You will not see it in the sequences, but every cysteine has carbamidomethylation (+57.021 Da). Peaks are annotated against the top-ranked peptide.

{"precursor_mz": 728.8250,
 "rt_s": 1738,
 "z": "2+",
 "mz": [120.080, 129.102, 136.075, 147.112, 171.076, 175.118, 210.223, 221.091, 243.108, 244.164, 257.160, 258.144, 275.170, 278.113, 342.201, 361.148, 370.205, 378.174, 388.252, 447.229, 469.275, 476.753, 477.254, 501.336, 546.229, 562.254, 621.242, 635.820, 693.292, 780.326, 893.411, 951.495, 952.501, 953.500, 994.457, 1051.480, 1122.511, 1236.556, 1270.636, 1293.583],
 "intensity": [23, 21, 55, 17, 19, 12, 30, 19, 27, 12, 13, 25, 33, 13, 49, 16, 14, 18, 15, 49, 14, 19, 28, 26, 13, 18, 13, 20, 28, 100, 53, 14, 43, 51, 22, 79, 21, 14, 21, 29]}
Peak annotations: 136.075 -> immonium Y; 175.118 -> y1; 221.091 -> b2; 243.108 -> int(GGGA); 278.113 -> b3; 447.229 -> y4; 546.229 -> b7-18; 562.254 -> y5; 693.292 -> y6; 780.326 -> y7; 893.411 -> y8; 994.457 -> y9; 1051.480 -> y10; 1122.511 -> y11; 1236.556 -> y13; 1293.583 -> y14
Sequence: YGGGAGTLSMDTGNR
How sure: very strong
Runners-up: none in contention
Modifications: none
Chemical formula: C58H93N19O23S
Theoretical neutral mass: 1455.6412 Da
Matched intensity: 50%
Bonds covered: 12 of 14
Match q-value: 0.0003
From protein: Cysteine and glycine-rich protein 2-like (LOC116288088, A0A6P8HDN9)
Measured neutral mass: 1455.635 Da

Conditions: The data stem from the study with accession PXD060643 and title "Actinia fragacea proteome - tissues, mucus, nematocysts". This sample is of Actinia fragacea origin. Conditions of this sample: extract: SDT buffer protein extract, trypsin digest. Protein digestion was performed with trypsin. The measurements used Q Exactive HF as the mass spectrometer and HCD for fragmentation.